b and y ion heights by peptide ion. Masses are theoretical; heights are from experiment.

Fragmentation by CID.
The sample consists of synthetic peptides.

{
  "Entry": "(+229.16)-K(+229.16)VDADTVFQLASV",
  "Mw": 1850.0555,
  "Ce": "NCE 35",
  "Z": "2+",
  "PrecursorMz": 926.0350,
  "ms2": [[731.919,100,"b9²⁺"],[788.461,87,"b10²⁺"],[823.980,87,"b11²⁺"],[867.496,30,"b12²⁺"],[801.523,16,"b3"],[667.890,15,"b8²⁺"],[594.355,14,"b7²⁺"],[1187.704,12,"b7"],[1334.772,10,"b8"],[987.588,9,"b5"],[544.821,4,"b6²⁺"],[1462.831,4,"b9"],[587.428,2,"b1"],[686.497,2,"b2"],[872.561,2,"b4"],[1088.635,2,"b6"],[389.239,1,"y4"],[664.366,1,"y6"],[864.483,1,"y8"]]
}

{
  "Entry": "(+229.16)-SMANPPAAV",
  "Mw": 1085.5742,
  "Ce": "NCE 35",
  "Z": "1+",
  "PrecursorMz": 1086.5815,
  "ms2": [[633.323,100,"b4"],[969.503,48,"b8"],[898.465,28,"b7"],[454.266,27,"y5"],[730.376,20,"b5"],[519.280,18,"b3"],[448.243,10,"b2"],[317.202,2,"b1"],[568.309,2,"y6"],[827.428,2,"b6"],[357.213,1,"y4"]]
}

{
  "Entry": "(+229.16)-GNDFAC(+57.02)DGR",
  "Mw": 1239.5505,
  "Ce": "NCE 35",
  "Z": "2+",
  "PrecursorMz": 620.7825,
  "ms2": [[1009.425,100,"b7"],[516.262,78,"b3"],[725.304,67,"y6"],[232.140,49,"y2"],[734.367,16,"b5"],[663.330,9,"b4"],[894.398,6,"b6"],[1066.446,4,"b8"],[401.235,3,"b2"],[578.235,3,"y5"],[347.167,2,"y3"],[507.198,2,"y4"],[840.331,2,"y7"],[287.192,1,"b1"],[954.373,1,"y8"]]
}

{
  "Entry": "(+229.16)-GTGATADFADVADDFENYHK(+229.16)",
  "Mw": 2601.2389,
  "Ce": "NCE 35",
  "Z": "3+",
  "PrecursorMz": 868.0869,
  "ms2": [[733.859,100,"y10²⁺"],[803.410,97,"b7"],[513.335,94,"y2"],[376.276,88,"y1"],[1136.542,73,"b10"],[1113.993,70,"b19²⁺"],[533.780,67,"y6²⁺"],[676.398,45,"y3"],[591.293,42,"y7²⁺"],[790.441,36,"y4"],[791.373,36,"y11²⁺"],[1367.643,33,"y9"],[648.807,30,"y8²⁺"],[919.484,30,"y5"],[1021.515,30,"b9"],[1235.611,30,"b11"],[1296.606,27,"y8"],[1421.675,27,"b13"],[516.298,24,"b4"],[617.346,24,"b5"],[684.325,24,"y9²⁺"],[688.383,21,"b6"],[900.426,21,"y13²⁺"],[1536.702,21,"b14"],[395.724,18,"y4²⁺"],[950.478,18,"b8"],[1066.552,15,"y6"],[1181.579,15,"y7"],[1306.648,15,"b12"],[1043.981,12,"y16²⁺"],[1581.738,12,"y11"],[957.939,9,"y14²⁺"],[993.458,9,"y15²⁺"],[1683.770,9,"b15"],[445.261,6,"b3"],[460.245,6,"y5²⁺"],[826.891,6,"y12²⁺"],[1158.535,6,"y19²⁺"],[338.703,3,"y3²⁺"],[388.239,3,"b2"],[1812.812,3,"b16"]]
}

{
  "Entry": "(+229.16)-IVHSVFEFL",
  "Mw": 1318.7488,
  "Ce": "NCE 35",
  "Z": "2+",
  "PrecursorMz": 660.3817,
  "ms2": [[521.300,100,"b7²⁺"],[594.834,69,"b8²⁺"],[765.482,20,"b5"],[456.779,14,"b6²⁺"],[912.550,9,"b6"],[383.245,8,"b5²⁺"],[442.323,8,"b2"],[1041.593,8,"b7"],[579.382,7,"b3"],[279.170,4,"y2"],[333.710,4,"b4²⁺"],[555.281,4,"y4"],[666.414,4,"b4"],[343.254,1,"b1"],[878.441,1,"y7"]]
}

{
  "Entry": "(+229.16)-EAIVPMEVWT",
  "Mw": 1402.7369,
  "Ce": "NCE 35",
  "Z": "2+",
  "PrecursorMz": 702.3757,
  "ms2": [[642.402,100,"b4"],[1098.607,55,"b8"],[762.349,44,"y6"],[306.145,11,"y2"],[999.538,10,"b7"],[543.334,6,"b3"],[861.417,6,"y7"],[870.496,2,"b6"],[405.213,1,"y3"]]
}

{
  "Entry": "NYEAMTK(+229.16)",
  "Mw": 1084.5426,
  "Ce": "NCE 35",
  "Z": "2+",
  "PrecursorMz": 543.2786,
  "ms2": [[477.323,100,"y2"],[478.193,76,"b4"],[376.276,75,"y1"],[609.234,66,"b5"],[608.364,65,"y3"],[679.401,57,"y4"],[808.444,46,"y5"],[278.114,38,"b2"],[407.156,34,"b3"],[710.281,26,"b6"],[486.257,10,"y6²⁺"],[404.725,6,"y5²⁺"]]
}

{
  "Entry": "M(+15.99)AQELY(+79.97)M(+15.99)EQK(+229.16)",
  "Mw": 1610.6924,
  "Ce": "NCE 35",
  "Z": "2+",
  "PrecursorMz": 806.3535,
  "ms2": [[1023.442,100,"y5"],[376.276,81,"y1"],[780.412,73,"y4"],[697.317,63,"y8²⁺"],[1136.526,47,"y6"],[633.377,37,"y3"],[504.334,32,"y2"],[1236.431,30,"b9"],[589.265,26,"b5"],[347.138,24,"b3"],[476.181,18,"b4"],[1108.373,18,"b8"],[832.295,14,"b6"],[979.330,11,"b7"],[732.836,10,"y9²⁺"],[1265.569,10,"y7"],[568.767,8,"y6²⁺"],[512.225,4,"y5²⁺"],[1393.627,1,"y8"]]
}

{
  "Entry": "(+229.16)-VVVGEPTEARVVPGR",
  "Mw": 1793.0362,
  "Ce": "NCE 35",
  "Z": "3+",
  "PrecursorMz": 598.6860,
  "ms2": [[541.309,100,"y10²⁺"],[377.738,43,"y7²⁺"],[713.440,43,"b5"],[733.432,28,"b12²⁺"],[329.239,16,"b1"],[527.330,15,"y5"],[683.898,15,"b11²⁺"],[810.492,15,"b6"],[428.307,12,"b2"],[584.397,12,"b4"],[634.364,9,"b10²⁺"],[1040.583,8,"b8"],[754.468,2,"y7"],[175.119,1,"y1"],[911.540,1,"b7"]]
}

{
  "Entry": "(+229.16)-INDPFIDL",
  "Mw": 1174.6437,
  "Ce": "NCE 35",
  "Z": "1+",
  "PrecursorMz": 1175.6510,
  "ms2": [[572.324,100,"b3"],[1044.556,63,"b7"],[929.529,26,"b6"],[816.445,12,"b5"],[457.297,7,"b2"],[669.377,5,"b4"],[604.334,3,"y5"],[343.254,2,"b1"],[360.213,1,"y3"],[507.281,1,"y4"],[833.404,1,"y7"]]
}

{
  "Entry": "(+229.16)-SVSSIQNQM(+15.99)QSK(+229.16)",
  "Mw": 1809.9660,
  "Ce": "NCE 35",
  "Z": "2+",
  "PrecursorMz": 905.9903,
  "ms2": [[831.477,100,"b6"],[703.419,67,"b5"],[866.460,67,"y5"],[590.335,33,"b4"],[980.503,33,"y6"],[1108.562,33,"y7"]]
}

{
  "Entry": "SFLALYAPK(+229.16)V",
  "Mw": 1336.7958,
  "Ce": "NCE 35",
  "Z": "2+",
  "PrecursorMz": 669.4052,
  "ms2": [[572.397,100,"y3"],[766.413,51,"b7"],[643.434,46,"y4"],[806.497,46,"y5"],[610.866,31,"b9²⁺"],[695.376,18,"b6"],[532.313,17,"b5"],[919.581,9,"y6"],[419.229,8,"b4"],[552.355,7,"y8²⁺"],[348.192,4,"b3"],[625.889,3,"y9²⁺"],[990.619,3,"y7"],[475.344,2,"y2"],[235.108,1,"b2"],[460.294,1,"y6²⁺"],[495.813,1,"y7²⁺"],[863.466,1,"b8"]]
}

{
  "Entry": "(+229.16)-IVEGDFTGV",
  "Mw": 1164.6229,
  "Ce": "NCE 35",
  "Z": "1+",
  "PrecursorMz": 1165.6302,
  "ms2": [[743.414,100,"b5"],[991.530,40,"b7"],[890.482,37,"b6"],[571.365,23,"b3"],[1048.551,23,"b8"],[442.323,13,"b2"],[343.254,6,"b1"],[628.387,6,"b4"],[823.383,3,"y8"]]
}